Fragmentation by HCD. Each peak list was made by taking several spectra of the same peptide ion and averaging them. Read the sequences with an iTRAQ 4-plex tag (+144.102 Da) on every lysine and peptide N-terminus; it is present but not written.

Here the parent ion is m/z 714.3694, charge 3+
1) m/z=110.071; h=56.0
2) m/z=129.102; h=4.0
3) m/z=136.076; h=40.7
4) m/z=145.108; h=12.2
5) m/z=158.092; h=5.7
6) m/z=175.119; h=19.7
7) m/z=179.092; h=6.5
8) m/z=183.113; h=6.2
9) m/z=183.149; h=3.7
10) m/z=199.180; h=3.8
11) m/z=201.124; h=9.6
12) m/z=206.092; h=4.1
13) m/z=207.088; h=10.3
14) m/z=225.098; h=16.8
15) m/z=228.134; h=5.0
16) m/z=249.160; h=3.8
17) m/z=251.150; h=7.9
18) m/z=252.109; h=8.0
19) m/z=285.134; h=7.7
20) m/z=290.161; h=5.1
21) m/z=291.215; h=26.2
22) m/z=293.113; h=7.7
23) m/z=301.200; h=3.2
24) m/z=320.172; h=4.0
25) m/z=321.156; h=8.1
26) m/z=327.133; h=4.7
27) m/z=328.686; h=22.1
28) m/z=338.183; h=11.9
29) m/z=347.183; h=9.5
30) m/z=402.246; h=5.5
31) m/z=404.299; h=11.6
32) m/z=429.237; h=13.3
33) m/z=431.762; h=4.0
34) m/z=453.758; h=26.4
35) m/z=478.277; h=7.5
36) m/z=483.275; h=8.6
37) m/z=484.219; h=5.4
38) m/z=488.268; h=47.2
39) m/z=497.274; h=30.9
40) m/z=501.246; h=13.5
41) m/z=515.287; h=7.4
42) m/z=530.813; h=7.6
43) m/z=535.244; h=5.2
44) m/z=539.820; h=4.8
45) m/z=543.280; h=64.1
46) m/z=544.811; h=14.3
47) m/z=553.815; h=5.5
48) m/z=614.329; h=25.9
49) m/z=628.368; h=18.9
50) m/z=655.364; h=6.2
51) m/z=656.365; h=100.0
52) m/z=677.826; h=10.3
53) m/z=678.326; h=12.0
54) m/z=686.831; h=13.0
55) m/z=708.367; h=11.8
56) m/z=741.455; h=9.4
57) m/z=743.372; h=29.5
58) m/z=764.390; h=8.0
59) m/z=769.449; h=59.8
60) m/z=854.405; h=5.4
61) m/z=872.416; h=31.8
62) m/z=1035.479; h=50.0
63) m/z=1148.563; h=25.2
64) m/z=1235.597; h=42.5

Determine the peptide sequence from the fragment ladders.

At charge 3+, a precursor m/z of 714.3694 gives a neutral mass of 2140.086 Da.

y series, C-terminal residue first, counted from water plus a proton (19.018):
y1 175.119: +156.101 = R
y2 338.183: +163.064 = Y
y3 501.246: +163.063 = Y
y4 614.329: +113.083 = L/I
y5 743.372: +129.043 = E
y6 872.416: +129.044 = E
y7 1035.479: +163.063 = Y
y8 1148.563: +113.084 = L/I
y9 1235.597: +87.034 = S
How far from the last y ion to MH+? 905.50 = residues left unassigned

Series: b; read from: N-terminus; start: a proton (1.007):
b2 429.237: +428.230 = a gap consistent with F + H, after taking off the terminal +144.10
b3 543.280: +114.043 = N
b4 656.365: +113.085 = L/I
b5 769.449: +113.084 = L/I

Between the cleavages of b 769.449 and y 1235.597, by the precursor mass: 137.05 = H

Together the steps give {428.230}NLLHSLYEELYYR, with each open stretch written as its mass. L is written for L/I.

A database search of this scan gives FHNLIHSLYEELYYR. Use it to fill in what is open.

[iTRAQ4plex]-FH weighs 428.229, for the gap of 428.230.
The peptide's calculated mass is 2140.086 Da.

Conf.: very high, 99%
Fragment matches: [(110.071, "H immonium"), (136.076, "Y immonium"), (145.108, "intact tag"), (158.092, "y1-NH3"), (175.119, "y1"), (183.113, "internal-SL-H2O"), (201.124, "internal-SL"), (207.088, "internal-HS-H2O"), (225.098, "internal-HS"), (228.134, "internal-NL"), (251.150, "internal-IH"), (252.109, "internal-HN"), (293.113, "internal-YE"), (320.172, "b4-NH3^2+"), (321.156, "y2-NH3"), (327.133, "internal-YY"), (328.686, "b4^2+"), (338.183, "y2"), (429.237, "b2"), (453.758, "b6^2+"), (478.277, "internal-HNLI"), (484.219, "y3-NH3"), (488.268, "b7-H2O^2+"), (497.274, "b7^2+"), (501.246, "y3"), (515.287, "a3"), (535.244, "internal-LYEE"), (543.280, "b3"), (544.811, "b8-H2O^2+"), (553.815, "b8^2+"), (614.329, "y4"), (628.368, "a4"), (656.365, "b4"), (677.826, "y10-H2O^2+"), (678.326, "y10-H2O^2+ 13C"), (686.831, "y10^2+"), (708.367, "precursor-H2O^3+"), (741.455, "a5"), (743.372, "y5"), (764.390, "b11^2+"), (769.449, "b5"), (854.405, "y6-H2O"), (872.416, "y6"), (1035.479, "y7"), (1148.563, "y8"), (1235.597, "y9")]